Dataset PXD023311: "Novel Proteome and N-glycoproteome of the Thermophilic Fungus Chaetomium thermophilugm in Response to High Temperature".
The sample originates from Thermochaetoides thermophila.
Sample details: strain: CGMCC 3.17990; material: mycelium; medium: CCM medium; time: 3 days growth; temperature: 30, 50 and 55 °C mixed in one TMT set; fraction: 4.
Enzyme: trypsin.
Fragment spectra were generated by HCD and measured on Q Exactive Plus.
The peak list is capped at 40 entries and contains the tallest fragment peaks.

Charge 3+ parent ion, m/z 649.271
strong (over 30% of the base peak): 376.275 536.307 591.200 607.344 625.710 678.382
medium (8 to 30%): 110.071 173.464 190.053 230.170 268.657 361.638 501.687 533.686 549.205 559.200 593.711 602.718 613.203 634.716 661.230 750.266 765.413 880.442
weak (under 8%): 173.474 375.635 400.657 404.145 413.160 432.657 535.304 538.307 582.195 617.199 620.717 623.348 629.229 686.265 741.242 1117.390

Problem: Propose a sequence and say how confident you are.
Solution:
1. (+42.01)-M(+15.99)NHGDHGGSDDSAAC(+57.02)K(+229.16) [99%]

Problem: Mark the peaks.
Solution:
y1 376.275
y2 536.307
y2++ 268.657
y3 607.344
y4 678.382
y5 765.413
y6 880.442
b1 190.053
b5 613.203
b6 750.266
b6++ 375.635
b7++ 404.145
b8++ 432.657
b10++ 533.686
b11++ 591.200
b12++ 634.716
b5-CH4SO 549.205
b6-CH4SO 686.265
b11-CH4SO 1117.390
b11-H2O++ 582.195
b12-H2O++ 625.710
b13-H2O++ 661.230
a3 413.160
imm H 110.071
tag ion 230.170

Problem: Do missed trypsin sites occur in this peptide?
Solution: None were missed.

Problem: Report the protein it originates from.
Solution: Copper transport protein (CTHT_0003850, G0RZR0, Chaetomium thermophilum), residues 1 to 16.

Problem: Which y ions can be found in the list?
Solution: y1, y2, y3, y4, y5 and y6.

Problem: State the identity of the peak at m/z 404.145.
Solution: The signal at m/z 404.145 is annotated b7++: the first 7 residues (MNHGDHG), charge 2+.